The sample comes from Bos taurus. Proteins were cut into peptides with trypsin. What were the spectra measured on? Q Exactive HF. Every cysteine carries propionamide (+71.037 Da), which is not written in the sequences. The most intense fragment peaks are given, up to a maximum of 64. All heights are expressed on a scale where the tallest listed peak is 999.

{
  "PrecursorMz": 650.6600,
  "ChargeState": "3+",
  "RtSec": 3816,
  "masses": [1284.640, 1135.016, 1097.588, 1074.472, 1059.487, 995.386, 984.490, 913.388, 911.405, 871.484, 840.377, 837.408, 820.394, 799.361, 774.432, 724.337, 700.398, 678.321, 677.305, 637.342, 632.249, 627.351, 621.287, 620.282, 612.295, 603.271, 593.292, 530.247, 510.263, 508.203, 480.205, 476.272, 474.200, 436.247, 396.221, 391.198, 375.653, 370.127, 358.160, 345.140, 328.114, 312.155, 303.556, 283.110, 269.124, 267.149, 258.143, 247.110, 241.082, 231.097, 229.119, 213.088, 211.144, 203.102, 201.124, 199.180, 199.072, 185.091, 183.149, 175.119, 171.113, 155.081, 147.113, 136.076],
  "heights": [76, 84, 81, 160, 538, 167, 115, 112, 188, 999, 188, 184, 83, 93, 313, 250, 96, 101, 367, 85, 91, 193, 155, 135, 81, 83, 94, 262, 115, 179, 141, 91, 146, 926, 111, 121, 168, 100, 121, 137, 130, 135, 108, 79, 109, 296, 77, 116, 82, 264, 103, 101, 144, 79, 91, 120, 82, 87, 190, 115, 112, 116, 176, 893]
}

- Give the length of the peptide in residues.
  Residue count: 17.

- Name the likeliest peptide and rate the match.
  {"TENYILDTEPGLQESLK": "99%"}

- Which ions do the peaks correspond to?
  - immonium Y, 136.076
- y1, 147.113
- int(PG), 155.081
- int(GL), 171.113
- int(SL), 201.124
- a2, 203.102
- b2-H2O, 213.088
- int(LD), 229.119
- b2, 231.097
- b3-NH3, 328.114
- b3, 345.140
- int(NYI), 391.198
- int(PGLQ), 396.221
- y8 2+, 436.247
- y4, 476.272
- a4, 480.205
- b4, 508.203
- a5, 593.292
- b5-H2O, 603.271
- int(PGLQES), 612.295
- b5, 621.287
- y7, 774.432
- y8, 871.484